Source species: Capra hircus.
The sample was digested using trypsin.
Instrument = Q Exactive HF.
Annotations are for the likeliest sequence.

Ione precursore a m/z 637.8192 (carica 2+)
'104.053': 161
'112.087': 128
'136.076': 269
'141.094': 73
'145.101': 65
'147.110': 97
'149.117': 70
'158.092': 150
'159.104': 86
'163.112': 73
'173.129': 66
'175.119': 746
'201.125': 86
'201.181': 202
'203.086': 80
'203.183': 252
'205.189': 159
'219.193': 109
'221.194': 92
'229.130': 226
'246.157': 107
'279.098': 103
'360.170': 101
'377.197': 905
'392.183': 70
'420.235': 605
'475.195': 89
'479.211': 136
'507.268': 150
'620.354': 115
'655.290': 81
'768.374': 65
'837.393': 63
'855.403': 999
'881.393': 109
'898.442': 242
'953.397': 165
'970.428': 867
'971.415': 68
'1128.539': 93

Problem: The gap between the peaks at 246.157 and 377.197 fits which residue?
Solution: Spacing 131.040 -> methionine (M), residue mass 131.040.

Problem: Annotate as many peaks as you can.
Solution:
- 175.119: y1
- 246.157: y2
- 377.197: y3
- 655.290: y5
- 768.374: y6
- 855.403: y7
- 420.235: b1
- 507.268: b2
- 620.354: b3
- 898.442: b5
- 158.092: y1-NH3
- 229.130: y2-NH3
- 360.170: y3-NH3
- 475.195: y4-NH3
- 837.393: y7-H2O
- 173.129: internal SL-CO
- 201.125: internal SL
- 203.086: internal MA
- 279.098: internal YD
- 392.183: internal LYD
- 479.211: internal SLYD
- 104.053: imm(M)
- 112.087: imm(R-NH3)
- 136.076: imm(Y)

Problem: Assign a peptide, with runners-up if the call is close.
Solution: (itraq8)-N(deam)SLYDMAR
P(correct): 99%
Other possibilities: nothing close

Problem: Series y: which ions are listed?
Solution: y1, y2, y3, y5, y6 and y7.